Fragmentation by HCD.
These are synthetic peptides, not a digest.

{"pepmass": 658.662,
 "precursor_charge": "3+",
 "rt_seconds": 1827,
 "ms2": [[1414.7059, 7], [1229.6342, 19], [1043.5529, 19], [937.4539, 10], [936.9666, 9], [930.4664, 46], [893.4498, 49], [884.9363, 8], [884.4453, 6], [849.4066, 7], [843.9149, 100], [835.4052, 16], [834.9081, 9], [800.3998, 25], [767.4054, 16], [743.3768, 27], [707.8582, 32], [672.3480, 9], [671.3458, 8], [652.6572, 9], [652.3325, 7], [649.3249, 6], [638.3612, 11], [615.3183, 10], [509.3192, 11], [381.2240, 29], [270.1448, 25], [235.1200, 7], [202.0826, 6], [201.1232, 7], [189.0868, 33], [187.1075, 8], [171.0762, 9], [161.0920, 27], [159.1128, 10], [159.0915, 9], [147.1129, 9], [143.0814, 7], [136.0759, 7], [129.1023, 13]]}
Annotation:
- y1-H2O, 129.1023
- imm. Y, 136.0759
- y1, 147.1129
- imm. W, 159.0915
- int(SV-CO), 159.1128
- a2, 161.0920
- b2-H2O, 171.0762
- int(SV), 187.1075
- b2, 189.0868
- int(SN), 202.0826
- int(PH), 235.1200
- b3-H2O, 270.1448
- y3, 381.2240
- y4, 509.3192
- y9++, 615.3183
- y5, 638.3612
- prec-H2O+++, 652.6572
- y11++, 707.8582
- y12++, 743.3768
- y6, 767.4054
- y13++, 800.3998
- y14-H2O++, 834.9081
- y14-NH3++, 835.4052
- y14++, 843.9149
- y15-H2O++, 884.4453
- y15-NH3++, 884.9363
- y15++, 893.4498
- y7, 930.4664
- y16++, 936.9666
- y8, 1043.5529
- y9, 1229.6342
- y11, 1414.7059
Best hit: TSVSNAGQWLYEEKPHK [firm]
Theoretical neutral mass: 1972.9643 Da; Explained intensity: 91%; Order not shown by the fragments: G7-Q8, P15-H16